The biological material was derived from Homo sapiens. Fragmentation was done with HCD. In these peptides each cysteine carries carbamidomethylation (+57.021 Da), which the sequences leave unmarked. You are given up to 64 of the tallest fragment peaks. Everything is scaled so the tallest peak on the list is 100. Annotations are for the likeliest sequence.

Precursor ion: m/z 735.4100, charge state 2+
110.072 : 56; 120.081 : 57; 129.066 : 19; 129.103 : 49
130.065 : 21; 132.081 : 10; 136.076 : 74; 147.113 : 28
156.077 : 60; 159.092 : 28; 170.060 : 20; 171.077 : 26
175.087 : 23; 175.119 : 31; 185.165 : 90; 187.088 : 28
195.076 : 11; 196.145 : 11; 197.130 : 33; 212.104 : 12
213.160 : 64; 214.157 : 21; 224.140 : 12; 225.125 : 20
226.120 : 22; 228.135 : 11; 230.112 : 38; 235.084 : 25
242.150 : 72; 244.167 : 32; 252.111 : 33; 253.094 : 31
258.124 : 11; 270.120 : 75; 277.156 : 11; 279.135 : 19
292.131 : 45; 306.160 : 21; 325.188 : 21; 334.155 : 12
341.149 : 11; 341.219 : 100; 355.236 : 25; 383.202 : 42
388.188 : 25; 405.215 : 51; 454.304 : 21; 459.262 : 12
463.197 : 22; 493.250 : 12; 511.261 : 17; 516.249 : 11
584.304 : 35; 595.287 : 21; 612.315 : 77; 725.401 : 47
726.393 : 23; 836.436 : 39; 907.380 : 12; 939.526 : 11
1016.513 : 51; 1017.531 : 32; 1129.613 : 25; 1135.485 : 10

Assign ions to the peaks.
immonium H = 110.072, immonium Y = 136.076, y1 = 156.077, a2 = 185.165, internal TQ-H2O = 212.104, b2 = 213.160, internal LQ-CO = 214.157, internal IN = 228.135, internal TQ = 230.112, internal LQ = 242.150, y2-H2O = 252.111, y2-NH3 = 253.094, y2 = 270.120, internal LY = 277.156, internal YQ = 292.131, b3 = 341.219, internal LQL = 355.236, y3 = 383.202, internal QLY = 405.215, b4 = 454.304, y4-H2O = 493.250, y4 = 511.261, y5-NH3 = 595.287, y5 = 612.315, y6 = 725.401, prec-H2O++ = 726.393, y7-NH3 = 836.436, y8 = 1016.513, y9 = 1129.613

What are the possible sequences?
VLQLYQITQINH
Certainty: almost certain

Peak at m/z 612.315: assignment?
For m/z 612.315, the assignment is y5: the last 5 residues (TQINH), charge 1+.